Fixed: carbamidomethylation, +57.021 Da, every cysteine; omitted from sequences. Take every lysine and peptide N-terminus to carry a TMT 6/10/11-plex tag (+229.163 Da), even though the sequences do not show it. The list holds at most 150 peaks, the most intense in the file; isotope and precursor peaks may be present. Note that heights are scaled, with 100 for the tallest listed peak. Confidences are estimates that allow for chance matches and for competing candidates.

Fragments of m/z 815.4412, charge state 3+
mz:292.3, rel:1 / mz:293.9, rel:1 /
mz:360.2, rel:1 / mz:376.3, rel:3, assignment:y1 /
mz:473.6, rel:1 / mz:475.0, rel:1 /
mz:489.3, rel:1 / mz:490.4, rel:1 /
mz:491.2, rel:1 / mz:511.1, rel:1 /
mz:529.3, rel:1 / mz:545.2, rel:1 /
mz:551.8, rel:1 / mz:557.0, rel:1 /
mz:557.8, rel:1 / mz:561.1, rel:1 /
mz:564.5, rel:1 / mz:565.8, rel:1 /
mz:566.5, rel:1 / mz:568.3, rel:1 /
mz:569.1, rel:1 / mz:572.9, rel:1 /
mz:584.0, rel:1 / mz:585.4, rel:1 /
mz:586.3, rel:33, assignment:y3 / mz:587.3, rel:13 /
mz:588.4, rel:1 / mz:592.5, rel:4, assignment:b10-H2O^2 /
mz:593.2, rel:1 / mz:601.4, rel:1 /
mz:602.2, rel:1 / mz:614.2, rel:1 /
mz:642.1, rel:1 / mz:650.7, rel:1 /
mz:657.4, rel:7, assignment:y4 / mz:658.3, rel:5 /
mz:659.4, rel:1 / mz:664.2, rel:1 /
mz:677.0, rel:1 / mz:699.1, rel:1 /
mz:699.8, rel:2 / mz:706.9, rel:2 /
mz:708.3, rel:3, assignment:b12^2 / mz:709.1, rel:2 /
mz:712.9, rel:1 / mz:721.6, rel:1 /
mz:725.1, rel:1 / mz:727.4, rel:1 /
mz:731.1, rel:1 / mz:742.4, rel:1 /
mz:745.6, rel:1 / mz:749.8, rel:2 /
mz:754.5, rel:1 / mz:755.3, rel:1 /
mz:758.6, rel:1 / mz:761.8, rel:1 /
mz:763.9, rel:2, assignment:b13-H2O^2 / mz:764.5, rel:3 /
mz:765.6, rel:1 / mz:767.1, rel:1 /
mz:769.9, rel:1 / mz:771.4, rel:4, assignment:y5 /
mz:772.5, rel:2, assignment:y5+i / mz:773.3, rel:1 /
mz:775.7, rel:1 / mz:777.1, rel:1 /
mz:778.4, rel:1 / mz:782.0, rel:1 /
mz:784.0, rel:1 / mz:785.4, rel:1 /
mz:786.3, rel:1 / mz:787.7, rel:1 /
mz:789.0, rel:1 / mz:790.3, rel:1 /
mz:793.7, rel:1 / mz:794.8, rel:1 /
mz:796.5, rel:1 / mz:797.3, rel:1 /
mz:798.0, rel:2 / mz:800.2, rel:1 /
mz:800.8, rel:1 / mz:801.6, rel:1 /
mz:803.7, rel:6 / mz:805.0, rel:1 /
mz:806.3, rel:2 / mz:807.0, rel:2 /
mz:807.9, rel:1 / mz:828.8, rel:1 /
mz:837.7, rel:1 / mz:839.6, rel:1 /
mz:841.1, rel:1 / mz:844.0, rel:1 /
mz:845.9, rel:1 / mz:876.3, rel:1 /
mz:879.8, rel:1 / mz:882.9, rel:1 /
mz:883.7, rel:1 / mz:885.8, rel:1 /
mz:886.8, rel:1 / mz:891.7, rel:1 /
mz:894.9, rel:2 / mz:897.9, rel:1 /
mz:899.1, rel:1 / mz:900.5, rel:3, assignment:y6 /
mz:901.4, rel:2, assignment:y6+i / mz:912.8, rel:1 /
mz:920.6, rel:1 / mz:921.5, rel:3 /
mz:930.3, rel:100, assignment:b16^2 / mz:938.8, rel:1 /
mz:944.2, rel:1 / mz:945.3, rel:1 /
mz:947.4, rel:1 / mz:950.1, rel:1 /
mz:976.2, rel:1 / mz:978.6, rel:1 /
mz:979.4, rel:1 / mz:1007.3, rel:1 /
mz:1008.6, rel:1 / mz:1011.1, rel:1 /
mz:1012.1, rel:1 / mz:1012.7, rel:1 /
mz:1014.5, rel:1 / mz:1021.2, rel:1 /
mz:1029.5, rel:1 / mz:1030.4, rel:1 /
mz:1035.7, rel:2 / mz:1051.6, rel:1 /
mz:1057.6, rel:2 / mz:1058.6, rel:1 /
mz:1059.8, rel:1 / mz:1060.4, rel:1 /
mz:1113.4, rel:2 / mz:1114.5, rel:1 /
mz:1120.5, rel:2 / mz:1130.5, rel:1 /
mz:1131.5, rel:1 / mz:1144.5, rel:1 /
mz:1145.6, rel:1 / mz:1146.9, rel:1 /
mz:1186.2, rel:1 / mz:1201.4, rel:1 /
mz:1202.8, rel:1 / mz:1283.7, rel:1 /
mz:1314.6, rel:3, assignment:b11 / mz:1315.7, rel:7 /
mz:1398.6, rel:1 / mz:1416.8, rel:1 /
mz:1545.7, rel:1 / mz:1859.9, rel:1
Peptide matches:
- IFN(-nh3)NGADLSGITEENAPLK (0.60)
- IFNN(-nh3)GADLSGITEENAPLK (0.10)
Same sequence; the site is what is uncertain.
Neutral mass: 2443.302 Da

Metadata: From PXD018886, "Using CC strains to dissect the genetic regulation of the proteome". organism=Mus musculus. Conditions of this sample: material: liver; strain: Collaborative Cross inbred strains (mixed); mixed: 10 Collaborative Cross mice of both sexes plus pooled reference channel. Proteins were proteolysed with trypsin. Tandem mass spectra were obtained on Orbitrap Fusion Lumos by means of CID fragmentation. The fragment scans are low resolution (about ±0.5 m/z).